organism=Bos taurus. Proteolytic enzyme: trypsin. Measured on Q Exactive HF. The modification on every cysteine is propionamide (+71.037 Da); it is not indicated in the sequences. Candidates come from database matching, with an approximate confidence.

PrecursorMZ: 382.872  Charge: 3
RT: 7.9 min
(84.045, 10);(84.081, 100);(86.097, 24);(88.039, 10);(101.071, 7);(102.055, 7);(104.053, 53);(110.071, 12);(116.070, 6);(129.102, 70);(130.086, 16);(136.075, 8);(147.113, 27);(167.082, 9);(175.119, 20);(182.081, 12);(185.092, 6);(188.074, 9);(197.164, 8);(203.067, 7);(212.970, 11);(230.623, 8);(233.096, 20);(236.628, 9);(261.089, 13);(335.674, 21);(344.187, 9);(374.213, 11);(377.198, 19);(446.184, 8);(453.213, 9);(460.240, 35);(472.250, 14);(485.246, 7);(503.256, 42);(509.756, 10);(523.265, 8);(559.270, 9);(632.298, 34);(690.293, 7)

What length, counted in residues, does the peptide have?
The peptide has 10 residues.

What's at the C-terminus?
Lysine, symbol K.

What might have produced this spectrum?
KISKDDPSEK [99%]

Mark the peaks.
immonium E-H2O (84.045), immonium K-NH3 (84.081), immonium L/I (86.097), immonium D (88.039), immonium E (102.055), y1-H2O (129.102), y1-NH3 (130.086), y1 (147.113), y4^2+ (230.623), b6-NH3^2+ (335.674), b6^2+ (344.187), precursor-NH3^3+ (377.198), internal SKDD (446.184), y8^2+ (453.213), y4 (460.240), y9^2+ (509.756), y6 (690.293)

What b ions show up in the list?
b6.

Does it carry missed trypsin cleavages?
Missed sites: 2, after K1 and K4.

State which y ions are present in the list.
y1, y4, y6, y8 and y9.